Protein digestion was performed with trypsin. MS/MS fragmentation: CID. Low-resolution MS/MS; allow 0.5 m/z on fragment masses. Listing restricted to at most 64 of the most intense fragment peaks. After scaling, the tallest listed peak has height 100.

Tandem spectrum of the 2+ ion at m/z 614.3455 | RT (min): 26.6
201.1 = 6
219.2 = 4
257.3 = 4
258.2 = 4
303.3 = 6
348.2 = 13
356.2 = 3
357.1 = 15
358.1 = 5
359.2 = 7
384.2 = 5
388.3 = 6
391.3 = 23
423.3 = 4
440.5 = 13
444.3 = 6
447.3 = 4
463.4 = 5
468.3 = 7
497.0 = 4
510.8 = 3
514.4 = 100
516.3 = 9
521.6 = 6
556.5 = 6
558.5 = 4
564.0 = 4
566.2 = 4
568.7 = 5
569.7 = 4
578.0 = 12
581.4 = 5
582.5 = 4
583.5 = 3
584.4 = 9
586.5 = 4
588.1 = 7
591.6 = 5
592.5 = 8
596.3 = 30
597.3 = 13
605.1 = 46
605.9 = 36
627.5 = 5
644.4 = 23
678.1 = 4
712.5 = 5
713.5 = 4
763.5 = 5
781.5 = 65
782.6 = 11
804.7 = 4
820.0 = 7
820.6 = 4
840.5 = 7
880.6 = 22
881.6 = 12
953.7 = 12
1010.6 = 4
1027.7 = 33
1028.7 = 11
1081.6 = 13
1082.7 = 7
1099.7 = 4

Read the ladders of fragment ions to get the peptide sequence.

The precursor has m/z 614.3455 and charge 2+, which gives a neutral mass of 1226.676 Da.

Take water plus a proton (19.018) as the start and read the y series from the C-terminus:
y ion 388.3: +369.3 = a gap that this step does not resolve
y ion 516.3: +128.0 = K/Q
y ion 644.4: +128.1 = K/Q
y ion 781.5: +137.1 = H
y ion 880.6: +99.1 = V
y ion 1027.7: +147.1 = F
Subtracting the last y ion from MH+: 200.0 = a mass that would fit A + E, or L/I + S, or T + V

The b series is read from the N-terminus and starts from a proton (1.007):
b2 201.1: +200.1 = a mass that would fit A + E, or L/I + S, or T + V
b3 348.2: +147.1 = F
b4 447.3: +99.1 = V
b5 584.4: +137.1 = H
b6 712.5: +128.1 = K/Q
b7 840.5: +128.0 = K/Q
b8 953.7: +113.2 = L/I
b9 1081.6: +127.9 = K/Q
Step from the last b ion to MH+ less water: 128.1 = K/Q

That gives <200.1>FVH(K/Q)(K/Q)L(K/Q)(K/Q); these steps do not settle the rest. L = Leu or Ile.

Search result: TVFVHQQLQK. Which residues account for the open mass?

Gap 200.1 -> TV (200.116)
Peptide mass: 1226.677 Da (calculated).

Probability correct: 99%
Peak annotations:
201.1	b2
257.3	y2-H2O
258.2	y2-NH3
348.2	b3
388.3	y3
391.3	y6(2+)
447.3	b4
514.4	y8(2+)
516.3	y4
584.4	b5
605.1	p-H2O(2+)
644.4	y5
712.5	b6
781.5	y6
782.6	y6+i
840.5	b7
880.6	y7
881.6	y7+i
953.7	b8
1010.6	y8-NH3
1027.7	y8
1028.7	y8+i
1081.6	b9
1082.7	b9+i